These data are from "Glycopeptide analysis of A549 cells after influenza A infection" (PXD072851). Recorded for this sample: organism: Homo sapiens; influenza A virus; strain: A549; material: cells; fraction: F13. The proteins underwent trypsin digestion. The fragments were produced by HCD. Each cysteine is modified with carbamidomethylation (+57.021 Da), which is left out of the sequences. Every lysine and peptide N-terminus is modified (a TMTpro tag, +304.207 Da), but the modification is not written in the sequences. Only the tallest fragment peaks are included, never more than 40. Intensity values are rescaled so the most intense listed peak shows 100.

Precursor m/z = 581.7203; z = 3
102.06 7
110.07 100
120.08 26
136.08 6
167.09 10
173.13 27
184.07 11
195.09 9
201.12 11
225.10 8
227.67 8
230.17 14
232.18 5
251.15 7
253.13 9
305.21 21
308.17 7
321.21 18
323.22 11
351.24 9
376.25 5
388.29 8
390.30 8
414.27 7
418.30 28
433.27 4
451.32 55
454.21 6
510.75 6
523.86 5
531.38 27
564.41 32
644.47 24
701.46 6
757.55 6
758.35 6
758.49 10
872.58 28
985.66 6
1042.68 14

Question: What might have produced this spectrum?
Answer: LLLLDLGHLK
Confidence: 99%

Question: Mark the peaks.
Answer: 110.07 [H immonium], 167.09 [GH-CO internal], 195.09 [GH internal], 251.15 [HL internal], 305.21 [intact tag], 308.17 [LGH internal], 351.24 [y_3++], 390.30 [a_1], 418.30 [b_1], 451.32 [y_1], 531.38 [b_2], 564.41 [y_2], 644.47 [b_3], 701.46 [y_3], 757.55 [b_4], 758.49 [y_4], 872.58 [b_5], 985.66 [b_6], 1042.68 [b_7]